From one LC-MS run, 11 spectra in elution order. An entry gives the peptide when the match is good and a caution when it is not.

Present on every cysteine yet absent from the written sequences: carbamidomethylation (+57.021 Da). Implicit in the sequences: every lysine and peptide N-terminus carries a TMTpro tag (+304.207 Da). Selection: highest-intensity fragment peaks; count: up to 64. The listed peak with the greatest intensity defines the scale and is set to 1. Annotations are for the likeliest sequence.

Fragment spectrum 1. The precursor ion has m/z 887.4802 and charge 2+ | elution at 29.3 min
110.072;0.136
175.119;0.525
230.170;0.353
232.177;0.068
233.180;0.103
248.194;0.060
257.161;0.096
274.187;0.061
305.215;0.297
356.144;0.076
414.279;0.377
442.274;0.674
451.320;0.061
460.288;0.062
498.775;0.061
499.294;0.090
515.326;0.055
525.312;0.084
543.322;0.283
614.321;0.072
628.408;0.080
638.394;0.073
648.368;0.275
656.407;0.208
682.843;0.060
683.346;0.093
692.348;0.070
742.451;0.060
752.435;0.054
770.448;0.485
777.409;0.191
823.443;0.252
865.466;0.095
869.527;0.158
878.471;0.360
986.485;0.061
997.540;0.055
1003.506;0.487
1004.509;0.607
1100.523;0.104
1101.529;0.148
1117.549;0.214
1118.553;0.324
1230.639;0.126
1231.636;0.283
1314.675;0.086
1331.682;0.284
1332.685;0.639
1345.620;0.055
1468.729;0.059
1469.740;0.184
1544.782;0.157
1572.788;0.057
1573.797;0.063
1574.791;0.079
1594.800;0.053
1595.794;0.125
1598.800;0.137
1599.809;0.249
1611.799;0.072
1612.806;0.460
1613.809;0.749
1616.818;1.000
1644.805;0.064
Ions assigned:
175.119: y1
274.187: y2
460.288: y4
648.368: y6
777.409: y7
1003.506: y9
1117.549: y10
1230.639: y11
1331.682: y12
442.274: b1
543.322: b2
656.407: b3
770.448: b4
498.775: b6++
257.161: y2-NH3
986.485: y9-NH3
1100.523: y10-NH3
525.312: b2-H2O
638.394: b3-H2O
752.435: b4-H2O
414.279: a1
515.326: a2
628.408: a3
742.451: a4
878.471: parent-NH3++
356.144: PEE internal
110.072: imm(H)
305.215: tag ion
1004.509: y9 isotope
1101.529: y10-NH3 isotope
1118.553: y10 isotope
1231.636: y11 isotope
1332.685: y12 isotope
Interpretation: HTLNPEETSSVVR isolated at M+1 0.99
Chemical formula: C69[13C]7H126N20[15N]2O26
Monoisotopic mass: 1771.9389 Da
Cleavages seen: 9 of 12

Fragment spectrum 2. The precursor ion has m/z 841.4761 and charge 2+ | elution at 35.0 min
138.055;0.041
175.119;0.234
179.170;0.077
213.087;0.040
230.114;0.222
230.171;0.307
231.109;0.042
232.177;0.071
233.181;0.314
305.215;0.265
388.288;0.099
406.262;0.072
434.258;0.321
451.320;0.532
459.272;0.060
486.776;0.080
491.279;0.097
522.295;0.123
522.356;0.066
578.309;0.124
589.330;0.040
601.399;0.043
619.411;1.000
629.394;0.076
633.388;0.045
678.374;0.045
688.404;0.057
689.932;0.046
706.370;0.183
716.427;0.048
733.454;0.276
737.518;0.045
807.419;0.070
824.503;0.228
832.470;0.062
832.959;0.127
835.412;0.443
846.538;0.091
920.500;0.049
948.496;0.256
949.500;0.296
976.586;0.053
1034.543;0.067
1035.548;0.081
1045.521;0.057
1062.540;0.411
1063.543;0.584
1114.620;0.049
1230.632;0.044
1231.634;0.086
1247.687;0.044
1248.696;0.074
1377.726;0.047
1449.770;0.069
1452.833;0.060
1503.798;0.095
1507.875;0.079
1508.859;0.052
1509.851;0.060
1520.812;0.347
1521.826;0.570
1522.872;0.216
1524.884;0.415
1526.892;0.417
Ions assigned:
451.320: y1
522.356: y2
619.411: y3
733.454: y4
846.538: y5
1247.687: y9
434.258: b1
491.279: b2
578.309: b3
706.370: b4
835.412: b5
948.496: b6
1062.540: b7
1230.632: b9
601.399: y3-H2O
716.427: y4-NH3
1045.521: b7-NH3
406.262: a1
678.374: a4
807.419: a5
920.500: a6
1034.543: a7
832.470: parent-NH3++
305.215: tag ion
949.500: b6 isotope
1035.548: a7 isotope
1063.543: b7 isotope
1231.634: b9 isotope
1248.696: y9 isotope
Interpretation: EGSQELNPAK isolated at M+1 0.99
Chemical formula: C60[13C]14H123N15[15N]4O24
Monoisotopic mass: 1679.9339 Da
Cleavages seen: 9 of 9

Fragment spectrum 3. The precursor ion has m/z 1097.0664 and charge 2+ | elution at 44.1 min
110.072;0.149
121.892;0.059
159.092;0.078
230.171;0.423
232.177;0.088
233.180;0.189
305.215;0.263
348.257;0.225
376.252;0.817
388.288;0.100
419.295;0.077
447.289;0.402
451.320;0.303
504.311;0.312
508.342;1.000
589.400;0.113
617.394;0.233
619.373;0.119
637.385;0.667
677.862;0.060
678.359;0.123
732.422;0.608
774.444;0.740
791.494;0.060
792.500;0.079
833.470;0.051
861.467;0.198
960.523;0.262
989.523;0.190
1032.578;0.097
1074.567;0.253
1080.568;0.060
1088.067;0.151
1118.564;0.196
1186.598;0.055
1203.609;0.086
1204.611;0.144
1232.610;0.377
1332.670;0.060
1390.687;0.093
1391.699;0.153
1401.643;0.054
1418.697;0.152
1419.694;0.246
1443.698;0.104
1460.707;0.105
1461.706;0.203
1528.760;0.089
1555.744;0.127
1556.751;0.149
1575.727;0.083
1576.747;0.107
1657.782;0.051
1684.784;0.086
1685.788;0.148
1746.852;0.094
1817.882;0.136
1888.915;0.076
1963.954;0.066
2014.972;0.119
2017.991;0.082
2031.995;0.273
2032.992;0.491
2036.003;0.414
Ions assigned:
451.320: y1
508.342: y2
637.385: y3
774.444: y4
960.523: y5
1074.567: y6
1203.609: y7
1460.707: y9
1575.727: y10
376.252: b1
447.289: b2
504.311: b3
617.394: b4
732.422: b5
861.467: b6
989.523: b7
1118.564: b8
1232.610: b9
1418.697: b10
1555.744: b11
1684.784: b12
619.373: y3-H2O
348.257: a1
419.295: a2
589.400: a4
833.470: a6
1204.611: a9
1390.687: a10
110.072: imm(H)
159.092: imm(W)
305.215: tag ion
1391.699: a10 isotope
1419.694: b10 isotope
1461.706: y9 isotope
1556.751: b11 isotope
1685.788: b12 isotope
Interpretation: AAGIDEQENWHEGK isolated at M+1 0.99
Chemical formula: C83[13C]14H148N22[15N]4O31
Monoisotopic mass: 2191.1155 Da
Cleavages seen: 13 of 13

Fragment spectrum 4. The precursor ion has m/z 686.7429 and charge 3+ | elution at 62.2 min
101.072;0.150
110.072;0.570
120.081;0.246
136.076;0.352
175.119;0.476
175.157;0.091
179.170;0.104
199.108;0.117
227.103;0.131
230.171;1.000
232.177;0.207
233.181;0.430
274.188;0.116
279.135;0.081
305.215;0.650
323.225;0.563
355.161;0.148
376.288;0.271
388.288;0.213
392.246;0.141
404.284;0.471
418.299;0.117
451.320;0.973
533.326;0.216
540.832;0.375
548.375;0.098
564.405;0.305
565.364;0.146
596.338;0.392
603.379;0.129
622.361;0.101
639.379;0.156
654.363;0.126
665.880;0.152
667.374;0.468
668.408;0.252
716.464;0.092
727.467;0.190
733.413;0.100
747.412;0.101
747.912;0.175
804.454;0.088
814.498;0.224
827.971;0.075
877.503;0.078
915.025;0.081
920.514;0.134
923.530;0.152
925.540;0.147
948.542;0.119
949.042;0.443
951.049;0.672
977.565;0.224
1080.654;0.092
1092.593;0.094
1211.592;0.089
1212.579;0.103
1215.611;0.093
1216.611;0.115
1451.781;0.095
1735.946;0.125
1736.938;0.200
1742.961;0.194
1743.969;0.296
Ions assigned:
451.320: y1
564.405: y2
727.467: y3
814.498: y4
977.565: y5
1092.593: y6
404.284: b1
533.326: b2
1080.654: b4
540.832: b4++
622.361: b5++
665.880: b6++
747.412: b7++
376.288: a1
136.076: imm(Y)
305.215: tag ion
747.912: b7++ isotope
Interpretation: VEKDYSYLK isolated at M+1 0.99
Chemical formula: C77[13C]21H156N14[15N]6O26
Monoisotopic mass: 2056.2026 Da
Cleavages seen: 8 of 8

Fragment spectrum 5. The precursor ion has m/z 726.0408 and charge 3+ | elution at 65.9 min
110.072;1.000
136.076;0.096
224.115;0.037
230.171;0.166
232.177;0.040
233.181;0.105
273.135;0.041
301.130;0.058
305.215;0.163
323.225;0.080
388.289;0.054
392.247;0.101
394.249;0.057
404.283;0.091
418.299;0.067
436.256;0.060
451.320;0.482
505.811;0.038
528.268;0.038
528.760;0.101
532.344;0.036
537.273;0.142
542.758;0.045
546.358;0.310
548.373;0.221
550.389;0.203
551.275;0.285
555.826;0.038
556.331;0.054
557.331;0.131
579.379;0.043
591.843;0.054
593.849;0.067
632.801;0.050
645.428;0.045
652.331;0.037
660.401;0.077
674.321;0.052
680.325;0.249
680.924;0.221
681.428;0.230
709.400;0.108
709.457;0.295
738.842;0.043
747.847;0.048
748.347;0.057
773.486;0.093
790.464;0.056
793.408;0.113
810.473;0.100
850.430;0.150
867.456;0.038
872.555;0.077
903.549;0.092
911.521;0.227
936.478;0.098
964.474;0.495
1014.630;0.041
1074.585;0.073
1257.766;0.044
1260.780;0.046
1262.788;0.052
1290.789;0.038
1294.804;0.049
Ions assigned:
451.320: y1
550.389: y2
681.428: y3
810.473: y4
911.521: y5
1074.585: y6
436.256: b1
680.325: b3
793.408: b4
850.430: b5
964.474: b6
632.801: b8++
747.847: b10++
542.758: b7-NH3++
674.321: b9-H2O++
738.842: b10-H2O++
652.331: a3
936.478: a6
273.135: HY-CO internal
301.130: HY internal
110.072: imm(H)
136.076: imm(Y)
305.215: tag ion
748.347: b10++ isotope
Interpretation: MDEIGNHYTEMVK isolated at M+1 0.99
Chemical formula: C82[13C]14H153N19[15N]4O29S2
Monoisotopic mass: 2174.0997 Da
Cleavages seen: 11 of 12

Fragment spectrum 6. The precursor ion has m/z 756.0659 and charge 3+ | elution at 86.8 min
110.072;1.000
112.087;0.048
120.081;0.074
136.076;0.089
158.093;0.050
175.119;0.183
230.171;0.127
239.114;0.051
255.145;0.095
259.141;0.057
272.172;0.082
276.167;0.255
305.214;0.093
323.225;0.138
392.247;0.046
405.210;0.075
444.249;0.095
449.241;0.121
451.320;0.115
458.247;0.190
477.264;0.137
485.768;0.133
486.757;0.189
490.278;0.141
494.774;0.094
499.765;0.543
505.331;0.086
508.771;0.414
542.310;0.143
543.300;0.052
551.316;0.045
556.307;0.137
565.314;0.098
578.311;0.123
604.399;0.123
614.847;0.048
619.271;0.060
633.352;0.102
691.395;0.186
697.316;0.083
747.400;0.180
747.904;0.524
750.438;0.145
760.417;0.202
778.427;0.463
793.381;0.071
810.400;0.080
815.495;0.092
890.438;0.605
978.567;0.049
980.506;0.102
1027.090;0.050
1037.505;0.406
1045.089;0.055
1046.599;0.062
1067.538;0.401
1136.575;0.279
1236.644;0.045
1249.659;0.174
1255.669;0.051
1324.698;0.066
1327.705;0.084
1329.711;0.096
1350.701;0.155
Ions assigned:
175.119: y1
272.172: y2
490.278: y4
793.381: y7
890.438: y8
1037.505: y9
1136.575: y10
1249.659: y11
1350.701: y12
477.264: b2
578.311: b3
691.395: b4
778.427: b5
458.247: b6++
508.771: b7++
565.314: b8++
614.847: b9++
158.093: y1-NH3
255.145: y2-NH3
760.417: b5-H2O
449.241: b6-H2O++
499.765: b7-H2O++
556.307: b8-H2O++
750.438: a5
239.114: HT internal
619.271: PSSEAF internal
110.072: imm(H)
112.087: imm(R-NH3)
120.081: imm(F)
305.214: tag ion
Interpretation: GDTLSHTLVFPSSEAFPR isolated at M+1 0.99
Chemical formula: C96[13C]7H158N24[15N]2O31
Monoisotopic mass: 2264.1762 Da
Cleavages seen: 13 of 17

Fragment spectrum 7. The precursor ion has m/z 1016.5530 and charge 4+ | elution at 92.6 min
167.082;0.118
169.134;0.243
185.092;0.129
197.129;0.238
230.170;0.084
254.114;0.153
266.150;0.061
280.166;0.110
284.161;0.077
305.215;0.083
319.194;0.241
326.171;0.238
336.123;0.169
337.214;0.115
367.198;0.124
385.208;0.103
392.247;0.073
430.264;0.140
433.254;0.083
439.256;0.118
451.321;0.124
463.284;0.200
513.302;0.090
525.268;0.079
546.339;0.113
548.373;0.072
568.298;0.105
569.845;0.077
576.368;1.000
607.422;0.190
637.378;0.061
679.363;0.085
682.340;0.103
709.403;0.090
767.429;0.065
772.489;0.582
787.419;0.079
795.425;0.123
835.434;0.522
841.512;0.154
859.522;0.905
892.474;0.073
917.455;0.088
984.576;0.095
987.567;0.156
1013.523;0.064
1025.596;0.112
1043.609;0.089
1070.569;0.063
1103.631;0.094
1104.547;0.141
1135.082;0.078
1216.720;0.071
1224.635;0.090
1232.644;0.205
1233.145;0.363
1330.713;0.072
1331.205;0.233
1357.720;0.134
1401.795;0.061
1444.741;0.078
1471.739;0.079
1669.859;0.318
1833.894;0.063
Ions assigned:
451.321: y1
607.422: y2
987.567: y5
1357.720: y9
679.363: y9++
1444.741: y10
1669.859: y12
835.434: y12++
1013.523: y15++
1232.644: y19++
1330.713: y21++
392.247: b1
463.284: b2
576.368: b3
772.489: b5
859.522: b6
1043.609: b8
1401.795: b12
841.512: b6-H2O
1025.596: b8-H2O
548.373: a3
167.082: SP-H2O internal
169.134: PV-CO internal
185.092: SP internal
197.129: PV internal
266.150: PVS-H2O internal
284.161: PVS internal
326.171: PVE internal
385.208: SPSI internal
439.256: PVEI internal
568.298: PVEIE internal
682.340: PVEIEN internal
305.215: tag ion
1233.145: y19++ isotope
1331.205: y21++ isotope
Interpretation: SALPVSPSISSAPVPVEIENLPQSPGTDQHDRK isolated at M+2 0.80; SALPVSPSISSAPVPVEIENLPQSPGTDHQDRK isolated at M+2 0.15
The order of two neighbouring residues is in doubt.

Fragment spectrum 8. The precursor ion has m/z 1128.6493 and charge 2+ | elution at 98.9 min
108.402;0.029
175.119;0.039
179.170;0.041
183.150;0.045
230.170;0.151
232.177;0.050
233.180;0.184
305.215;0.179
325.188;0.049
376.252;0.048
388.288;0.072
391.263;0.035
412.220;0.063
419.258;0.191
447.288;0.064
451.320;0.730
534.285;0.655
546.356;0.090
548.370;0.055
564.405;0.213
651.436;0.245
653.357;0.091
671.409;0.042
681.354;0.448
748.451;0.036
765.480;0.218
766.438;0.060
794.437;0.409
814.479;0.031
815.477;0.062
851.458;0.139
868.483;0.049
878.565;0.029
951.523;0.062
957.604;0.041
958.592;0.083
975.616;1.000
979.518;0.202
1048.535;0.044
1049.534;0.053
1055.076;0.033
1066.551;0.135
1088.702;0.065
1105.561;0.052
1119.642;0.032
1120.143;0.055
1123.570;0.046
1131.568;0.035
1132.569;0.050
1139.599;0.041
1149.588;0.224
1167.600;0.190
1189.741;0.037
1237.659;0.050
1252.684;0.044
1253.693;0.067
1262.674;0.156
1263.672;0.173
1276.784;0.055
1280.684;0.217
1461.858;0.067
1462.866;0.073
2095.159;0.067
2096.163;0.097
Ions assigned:
451.320: y1
564.405: y2
651.436: y3
765.480: y4
878.565: y5
975.616: y6
1088.702: y7
1189.741: y8
1276.784: y9
1461.858: y11
419.258: b1
534.285: b2
681.354: b3
794.437: b4
851.458: b5
979.518: b6
1066.551: b7
1167.600: b8
1280.684: b9
748.451: y4-NH3
957.604: y6-H2O
958.592: y6-NH3
1048.535: b7-H2O
1149.588: b8-H2O
1262.674: b9-H2O
391.263: a1
653.357: a3
766.438: a4
951.523: a6
1139.599: a8
1252.684: a9
1119.642: parent-NH3++
325.188: PLN internal
412.220: PLNS internal
305.215: tag ion
1049.534: b7-H2O isotope
1120.143: parent-NH3++ isotope
1253.693: a9 isotope
1263.672: b9-H2O isotope
1462.866: y11 isotope
Interpretation: NDFIGQSTIPLNSLK isolated at M+1 0.99
Chemical formula: C89[13C]14H169N21[15N]4O30
Monoisotopic mass: 2254.2818 Da
Cleavages seen: 14 of 14

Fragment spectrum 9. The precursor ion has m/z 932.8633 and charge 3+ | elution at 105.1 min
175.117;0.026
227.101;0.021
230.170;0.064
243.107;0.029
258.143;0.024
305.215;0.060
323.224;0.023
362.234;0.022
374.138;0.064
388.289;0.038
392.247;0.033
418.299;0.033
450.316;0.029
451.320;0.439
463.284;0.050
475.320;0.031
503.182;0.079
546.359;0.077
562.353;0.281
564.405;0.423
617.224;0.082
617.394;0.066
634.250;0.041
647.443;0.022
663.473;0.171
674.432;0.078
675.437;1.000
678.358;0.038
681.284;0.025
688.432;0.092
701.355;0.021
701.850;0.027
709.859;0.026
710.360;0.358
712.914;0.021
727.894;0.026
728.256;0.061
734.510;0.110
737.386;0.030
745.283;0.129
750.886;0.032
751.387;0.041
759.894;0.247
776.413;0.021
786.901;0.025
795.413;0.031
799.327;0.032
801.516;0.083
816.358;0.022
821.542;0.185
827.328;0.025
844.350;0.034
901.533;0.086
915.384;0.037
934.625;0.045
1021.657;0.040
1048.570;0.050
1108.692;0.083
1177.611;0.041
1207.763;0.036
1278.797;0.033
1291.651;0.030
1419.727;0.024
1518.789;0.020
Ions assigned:
451.320: y1
564.405: y2
663.473: y3
734.510: y4
821.542: y5
934.625: y6
1021.657: y7
1108.692: y8
1207.763: y9
1278.797: y10
392.247: b1
463.284: b2
562.353: b3
675.437: b4
901.533: b6
1048.570: b7
1177.611: b8
1291.651: b9
1518.789: b11
647.443: a4
227.101: PE internal
243.107: NQ internal
258.143: AVS internal
374.138: PEM[Oxidation] internal
503.182: PEM[Oxidation]E internal
617.224: PEM[Oxidation]EN internal
745.283: PEM[Oxidation]ENQ internal
305.215: tag ion
Interpretation: SAVLPEM[Oxidation]ENQVAVSSLSAVIK 0.99
Chemical formula: C110[13C]14H212N26[15N]4O39S
Monoisotopic mass: 2795.5600 Da
Cleavages seen: 18 of 20

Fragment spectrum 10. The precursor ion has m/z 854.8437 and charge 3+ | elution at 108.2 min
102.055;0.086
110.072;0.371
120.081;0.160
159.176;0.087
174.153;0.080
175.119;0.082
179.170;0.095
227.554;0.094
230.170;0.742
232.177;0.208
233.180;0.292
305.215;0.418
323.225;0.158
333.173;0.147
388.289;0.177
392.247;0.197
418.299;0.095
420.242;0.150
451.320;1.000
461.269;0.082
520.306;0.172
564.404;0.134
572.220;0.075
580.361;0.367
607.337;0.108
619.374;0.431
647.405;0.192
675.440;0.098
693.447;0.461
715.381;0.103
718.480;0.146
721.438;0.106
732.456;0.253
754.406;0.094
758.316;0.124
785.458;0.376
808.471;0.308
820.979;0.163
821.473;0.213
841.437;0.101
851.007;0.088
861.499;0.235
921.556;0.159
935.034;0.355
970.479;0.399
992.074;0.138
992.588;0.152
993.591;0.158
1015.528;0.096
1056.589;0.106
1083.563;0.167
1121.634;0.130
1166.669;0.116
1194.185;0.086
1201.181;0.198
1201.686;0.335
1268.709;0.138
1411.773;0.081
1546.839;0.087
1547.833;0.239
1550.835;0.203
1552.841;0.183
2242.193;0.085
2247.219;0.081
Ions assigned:
451.320: y1
580.361: y2
693.447: y3
808.471: y4
921.556: y5
992.588: y6
1121.634: y7
1268.709: y8
851.007: y9++
392.247: b1
520.306: b2
619.374: b3
732.456: b4
861.499: b5
647.405: b6++
785.458: b8++
820.979: b9++
935.034: b11++
675.440: y3-H2O
102.055: imm(E)
120.081: imm(F)
305.215: tag ion
821.473: b9++ isotope
993.591: y6 isotope
Interpretation: SQVIEKFEALDIEK isolated at M+1 0.99
Chemical formula: C98[13C]21H196N20[15N]6O34
Monoisotopic mass: 2560.4934 Da
Cleavages seen: 13 of 13

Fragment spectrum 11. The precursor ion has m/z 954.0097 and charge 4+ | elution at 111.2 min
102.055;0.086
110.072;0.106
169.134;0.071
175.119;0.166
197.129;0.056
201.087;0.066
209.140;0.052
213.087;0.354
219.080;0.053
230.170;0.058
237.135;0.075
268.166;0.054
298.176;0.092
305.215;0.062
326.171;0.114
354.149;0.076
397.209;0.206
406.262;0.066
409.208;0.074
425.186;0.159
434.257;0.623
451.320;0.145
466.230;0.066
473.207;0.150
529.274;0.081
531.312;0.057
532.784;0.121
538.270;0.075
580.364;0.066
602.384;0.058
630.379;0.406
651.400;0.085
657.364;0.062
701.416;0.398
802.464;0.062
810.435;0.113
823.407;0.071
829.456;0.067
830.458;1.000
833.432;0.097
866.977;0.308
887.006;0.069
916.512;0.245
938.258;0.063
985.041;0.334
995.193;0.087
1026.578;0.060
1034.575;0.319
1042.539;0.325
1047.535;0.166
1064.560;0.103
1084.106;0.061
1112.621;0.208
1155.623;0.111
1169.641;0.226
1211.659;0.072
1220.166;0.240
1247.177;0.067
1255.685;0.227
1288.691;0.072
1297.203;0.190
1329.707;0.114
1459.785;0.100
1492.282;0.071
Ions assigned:
175.119: y1
529.274: y4
1064.560: y9
532.784: y9++
810.435: y14++
866.977: y15++
916.512: y16++
985.041: y17++
1034.575: y18++
1084.106: y19++
1112.621: y20++
1169.641: y21++
1220.166: y22++
1255.685: y23++
434.257: b1
531.312: b2
630.379: b3
701.416: b4
830.458: b5
1042.539: b7
1155.623: b8
1047.535: y9-NH3
1211.659: y22-NH3++
1247.177: y23-NH3++
406.262: a1
602.384: a3
802.464: a5
169.134: PV-CO internal
197.129: PV internal
201.087: AE internal
209.140: VH-CO internal
213.087: PD internal
219.080: M[Oxidation]A internal
237.135: VH internal
268.166: PVA internal
326.171: PDI internal
397.209: PVAE internal
473.207: PDIM[Oxidation] internal
102.055: imm(E)
110.072: imm(H)
305.215: tag ion
Interpretation: EPVAEPDIM[Oxidation]ATNGVVHVITNVLQPPANRPQER isolated at M+1 0.99
Chemical formula: C159[13C]7H272N46[15N]2O52S
Monoisotopic mass: 3811.0011 Da
Cleavages seen: 20 of 31

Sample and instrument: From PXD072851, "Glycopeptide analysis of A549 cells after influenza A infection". The sample: organism: Homo sapiens; influenza A virus; strain: A549; material: cells; fraction: F13. The digesting enzyme was trypsin. Fragmentation method: HCD.